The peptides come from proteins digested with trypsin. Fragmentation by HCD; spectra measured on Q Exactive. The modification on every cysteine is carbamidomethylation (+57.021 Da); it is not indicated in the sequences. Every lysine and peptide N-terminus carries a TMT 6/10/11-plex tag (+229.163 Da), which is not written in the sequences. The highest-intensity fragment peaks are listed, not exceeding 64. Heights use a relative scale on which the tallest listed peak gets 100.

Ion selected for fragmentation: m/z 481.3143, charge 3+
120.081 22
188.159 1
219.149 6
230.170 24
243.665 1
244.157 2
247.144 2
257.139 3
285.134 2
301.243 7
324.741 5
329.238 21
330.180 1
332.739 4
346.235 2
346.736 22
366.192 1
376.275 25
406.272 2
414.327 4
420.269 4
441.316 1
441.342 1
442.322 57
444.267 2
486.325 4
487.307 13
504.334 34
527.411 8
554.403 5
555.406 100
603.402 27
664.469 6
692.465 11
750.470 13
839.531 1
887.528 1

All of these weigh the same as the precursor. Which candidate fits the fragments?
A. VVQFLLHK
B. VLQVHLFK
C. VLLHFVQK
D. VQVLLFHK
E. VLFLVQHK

C - VLLHFVQK. Matching the b and y ions to the spectrum gives 2 for A, 3 for B, 13 for C, 2 for D and 3 for E.

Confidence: 99%
Annotation: 120.081 (imm(F)) | 219.149 (int(FV-CO)) | 230.170 (whole tag) | 244.157 (y2-NH3²⁺) | 247.144 (int(FV)) | 257.139 (int(HF-CO)) | 285.134 (int(HF)) | 301.243 (a1) | 329.238 (b1) | 346.736 (b4²⁺) | 376.275 (y1) | 414.327 (a2) | 420.269 (b5²⁺) | 442.322 (b2) | 444.267 (y5²⁺) | 486.325 (y2-H2O) | 487.307 (y2-NH3) | 504.334 (y2) | 527.411 (a3) | 555.406 (b3) | 603.402 (y3) | 664.469 (a4) | 692.465 (b4) | 750.470 (y4) | 839.531 (b5) | 887.528 (y5)